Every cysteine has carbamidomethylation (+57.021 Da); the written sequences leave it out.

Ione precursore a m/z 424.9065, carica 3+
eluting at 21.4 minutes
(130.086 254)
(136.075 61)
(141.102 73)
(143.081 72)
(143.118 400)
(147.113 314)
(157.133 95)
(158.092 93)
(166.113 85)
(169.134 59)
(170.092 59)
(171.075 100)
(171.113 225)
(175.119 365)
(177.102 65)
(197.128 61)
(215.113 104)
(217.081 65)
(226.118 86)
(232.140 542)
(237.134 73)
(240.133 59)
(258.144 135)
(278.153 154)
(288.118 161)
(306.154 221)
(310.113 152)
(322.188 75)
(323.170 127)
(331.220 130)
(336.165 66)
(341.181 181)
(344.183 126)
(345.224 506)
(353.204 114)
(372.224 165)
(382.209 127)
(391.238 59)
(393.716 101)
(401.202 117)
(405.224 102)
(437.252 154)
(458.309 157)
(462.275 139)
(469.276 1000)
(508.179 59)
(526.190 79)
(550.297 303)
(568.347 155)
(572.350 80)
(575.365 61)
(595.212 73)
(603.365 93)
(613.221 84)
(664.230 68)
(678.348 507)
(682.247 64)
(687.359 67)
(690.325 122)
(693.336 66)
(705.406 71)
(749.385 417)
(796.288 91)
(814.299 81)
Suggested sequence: QSALPAHVPPQK, probability 99%
Monoisotopic mass: 1271.6986 Da; Precursor mass error: -0.7 ppm; Share of listed intensity explained: 35%; Bonds covered: 6 of 11; Protein match: Prosaposin (Psap, Q61207); Species: Mus musculus
Peak labels:
(130.086 254) [y1-NH3]
(136.075 61) [?]
(141.102 73) [?]
(143.081 72) [?]
(143.118 400) [?]
(147.113 314) [y1]
(157.133 95) [?]
(158.092 93) [?]
(166.113 85) [?]
(169.134 59) [?]
(170.092 59) [?]
(171.075 100) [?]
(171.113 225) [?]
(175.119 365) [?]
(177.102 65) [?]
(197.128 61) [?]
(215.113 104) [?]
(217.081 65) [?]
(226.118 86) [?]
(232.140 542) [?]
(237.134 73) [?]
(240.133 59) [?]
(258.144 135) [y2-NH3]
(278.153 154) [?]
(288.118 161) [?]
(306.154 221) [int. PAH]
(310.113 152) [?]
(322.188 75) [?]
(323.170 127) [int. PPQ]
(331.220 130) [?]
(336.165 66) [?]
(341.181 181) [?]
(344.183 126) [b7-H2O^2+]
(345.224 506) [?]
(353.204 114) [y6^2+]
(372.224 165) [y3]
(382.209 127) [b4-H2O]
(391.238 59) [?]
(393.716 101) [b8-H2O^2+]
(401.202 117) [?]
(405.224 102) [int. PAHV]
(437.252 154) [y8^2+]
(458.309 157) [?]
(462.275 139) [?]
(469.276 1000) [y4]
(508.179 59) [?]
(526.190 79) [?]
(550.297 303) [b6-H2O]
(568.347 155) [y5]
(572.350 80) [?]
(575.365 61) [?]
(595.212 73) [?]
(603.365 93) [?]
(613.221 84) [?]
(664.230 68) [?]
(678.348 507) [?]
(682.247 64) [?]
(687.359 67) [b7-H2O]
(690.325 122) [?]
(693.336 66) [?]
(705.406 71) [y6]
(749.385 417) [?]
(796.288 91) [?]
(814.299 81) [?]
Further peaks fit a co-eluting peptide: DGHSESSNLIGR, 3+, precursor 424.54. Ions: y1 175.119, y2 232.140, b3 310.113, y3 345.224, y4 458.309, b5 526.190, y5 572.350, b6 613.221, b8 814.299

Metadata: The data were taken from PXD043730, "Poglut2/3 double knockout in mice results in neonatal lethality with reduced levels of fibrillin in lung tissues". Biological source: Mus musculus. Peptides were generated by digestion with trypsin. Run on Q Exactive, fragmented with HCD.